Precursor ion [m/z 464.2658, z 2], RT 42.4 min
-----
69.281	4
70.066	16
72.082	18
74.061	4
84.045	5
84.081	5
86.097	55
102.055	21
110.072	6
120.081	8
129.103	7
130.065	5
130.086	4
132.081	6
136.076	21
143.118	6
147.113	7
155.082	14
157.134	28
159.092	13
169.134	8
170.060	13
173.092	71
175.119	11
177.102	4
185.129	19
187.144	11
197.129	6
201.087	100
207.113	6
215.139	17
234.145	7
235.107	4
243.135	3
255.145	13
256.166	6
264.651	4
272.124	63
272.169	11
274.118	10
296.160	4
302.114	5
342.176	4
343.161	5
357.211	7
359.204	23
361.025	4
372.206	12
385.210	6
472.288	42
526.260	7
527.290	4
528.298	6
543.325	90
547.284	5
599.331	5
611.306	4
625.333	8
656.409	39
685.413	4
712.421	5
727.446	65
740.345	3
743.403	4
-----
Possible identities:
1. AEALALSPR	0.99
PTMs: none
Formula: C40H70N12O13
Monoisotopic mass: 926.5185 Da
Precursor mass error: -1.6 ppm
Explained intensity: 70%
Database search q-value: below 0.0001
Protein: Membrane protein insertase YidC (yidC, A0ABX6EF81)
Residues: 71-79
Neutral mass: 926.517 Da
Order taken from the database: A1-E2
Labelled peaks: 175.119 (y1), 272.169 (y2), 359.204 (y3), 472.288 (y4), 543.325 (y5), 656.409 (y6), 727.446 (y7), 201.087 (b2), 272.124 (b3), 385.210 (b4), 255.145 (y2-NH3), 342.176 (y3-NH3), 173.092 (a2), 357.211 (a4), 157.134 (internal AL-CO), 185.129 (internal AL), 256.166 (internal ALA), 70.066 (P immonium), 84.045 (E-H2O immonium), 86.097 (L/I immonium), 102.055 (E immonium)

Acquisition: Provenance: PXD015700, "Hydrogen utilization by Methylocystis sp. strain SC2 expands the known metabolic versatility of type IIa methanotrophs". This sample is of Methylocystis hydrogenophila origin. Conditions of this sample: strain: SC2; material: cells. The protease used was trypsin. What were the spectra measured on? Q Exactive.